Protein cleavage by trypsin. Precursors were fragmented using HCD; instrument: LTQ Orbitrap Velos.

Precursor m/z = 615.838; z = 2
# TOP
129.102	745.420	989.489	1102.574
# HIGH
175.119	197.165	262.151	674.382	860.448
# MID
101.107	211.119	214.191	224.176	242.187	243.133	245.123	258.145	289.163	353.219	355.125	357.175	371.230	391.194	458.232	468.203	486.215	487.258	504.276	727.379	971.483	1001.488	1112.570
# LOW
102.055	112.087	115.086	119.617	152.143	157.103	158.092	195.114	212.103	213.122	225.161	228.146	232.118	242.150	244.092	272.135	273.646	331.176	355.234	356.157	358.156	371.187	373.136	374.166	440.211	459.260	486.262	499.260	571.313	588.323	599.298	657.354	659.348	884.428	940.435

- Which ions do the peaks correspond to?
  m/z 101.107: a(1)
m/z 102.055: immonium E
m/z 112.087: immonium R-NH3
m/z 158.092: y(1)-NH3
m/z 175.119: y(1)
m/z 214.191: a(2)
m/z 224.176: b(2)-H2O
m/z 225.161: b(2)-NH3
m/z 242.150: internal AGL
m/z 242.187: b(2)
m/z 243.133: internal LE
m/z 244.092: internal DAG
m/z 245.123: y(2)-NH3
m/z 262.151: y(2)
m/z 353.219: b(3)-H2O
m/z 355.234: internal AGLI
m/z 357.175: internal DAGL
m/z 371.230: b(3)
m/z 373.136: internal EDAG
m/z 374.166: y(3)-NH3
m/z 391.194: y(3)
m/z 504.276: y(4)
m/z 657.354: y(6)-NH3
m/z 674.382: y(6)
m/z 745.420: y(7)
m/z 860.448: y(8)
m/z 971.483: y(9)-H2O
m/z 989.489: y(9)
m/z 1102.574: y(10)

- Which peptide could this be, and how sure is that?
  {"KLEDAGLIESR": "confident, 99%"}

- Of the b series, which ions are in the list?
  b2 and b3.

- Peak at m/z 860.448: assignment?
  Peak at m/z 860.448, assigned y(8): the last 8 residues (DAGLIESR), charge 1+.